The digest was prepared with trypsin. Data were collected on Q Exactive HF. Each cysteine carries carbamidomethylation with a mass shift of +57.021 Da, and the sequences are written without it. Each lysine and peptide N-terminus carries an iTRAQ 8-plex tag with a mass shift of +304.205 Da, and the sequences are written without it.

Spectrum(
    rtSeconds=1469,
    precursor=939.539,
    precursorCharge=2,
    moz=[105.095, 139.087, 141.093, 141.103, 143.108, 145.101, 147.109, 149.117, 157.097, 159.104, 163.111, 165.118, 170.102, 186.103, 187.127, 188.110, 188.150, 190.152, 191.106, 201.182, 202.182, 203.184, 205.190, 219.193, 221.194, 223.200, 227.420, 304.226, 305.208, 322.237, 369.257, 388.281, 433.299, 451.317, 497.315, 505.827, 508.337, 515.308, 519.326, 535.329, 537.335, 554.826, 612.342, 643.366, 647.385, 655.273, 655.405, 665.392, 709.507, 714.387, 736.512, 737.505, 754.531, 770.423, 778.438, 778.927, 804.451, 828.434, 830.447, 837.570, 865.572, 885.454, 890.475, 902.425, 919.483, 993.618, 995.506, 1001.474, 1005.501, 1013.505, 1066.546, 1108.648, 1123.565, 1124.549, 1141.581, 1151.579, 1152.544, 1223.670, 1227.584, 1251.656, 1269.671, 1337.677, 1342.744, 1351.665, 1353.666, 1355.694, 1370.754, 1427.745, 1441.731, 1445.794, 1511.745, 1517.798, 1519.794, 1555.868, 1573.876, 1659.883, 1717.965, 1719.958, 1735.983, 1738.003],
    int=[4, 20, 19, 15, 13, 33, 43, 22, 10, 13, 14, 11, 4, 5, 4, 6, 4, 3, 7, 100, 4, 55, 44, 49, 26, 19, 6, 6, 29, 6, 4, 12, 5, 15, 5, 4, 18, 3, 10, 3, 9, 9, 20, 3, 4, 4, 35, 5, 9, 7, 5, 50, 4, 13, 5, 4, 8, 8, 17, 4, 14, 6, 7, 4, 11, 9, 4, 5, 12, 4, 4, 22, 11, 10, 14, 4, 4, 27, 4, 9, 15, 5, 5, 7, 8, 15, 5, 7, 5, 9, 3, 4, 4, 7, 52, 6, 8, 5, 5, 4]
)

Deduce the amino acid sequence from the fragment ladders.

Precursor record: m/z 939.539 | charge 2+ | neutral mass 1877.063 Da.

Starting from water plus a proton (19.018), the y series reads from the C-terminus:
y1 451.317: +432.299 = K(+304.21)
y2 508.337: +57.020 = G
y3 655.405: +147.068 = F
y4 770.423: +115.018 = D
y5 885.454: +115.031 = D
y6 1013.505: +128.051 = Q
y7 1141.581: +128.076 = Q
Beyond the last y ion, up to the whole peptide (MH+): 736.49 = K(+304.21) with the terminal +304.21

Reading from the N-terminal end, the b series starts at a proton (1.007):
b1 737.505: +736.498 = K(+304.21) with the terminal +304.21
b2 865.572: +128.067 = Q
b3 993.618: +128.046 = Q
b4 1108.648: +115.030 = D
b5 1223.670: +115.022 = D
b6 1370.754: +147.084 = F
Between the last b ion and the whole peptide (MH+ - H2O): 489.31 = possibly G + K(+304.21)

Peptide match KQQDDFGK; calc. mass 1877.077 Da.

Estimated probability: 99%
Explained peaks:
* 451.317 = y1 +K
* 508.337 = y2 +G
* 655.405 = y3 +F
* 770.423 = y4 +D
* 885.454 = y5 +D
* 1013.505 = y6 +Q
* 1141.581 = y7 +Q
* 737.505 = b1 +K
* 865.572 = b2 +Q
* 993.618 = b3 +Q
* 1108.648 = b4 +D
* 554.826 = b4++
* 1223.670 = b5 +D
* 612.342 = b5++
* 1370.754 = b6 +F
* 1427.745 = b7 +G
* 714.387 = b7++
* 995.506 = y6-H2O
* 1123.565 = y7-H2O
* 1124.549 = y7-NH3
* 709.507 = a1
* 837.570 = a2
* 1342.744 = a6
* 305.208 = intact tag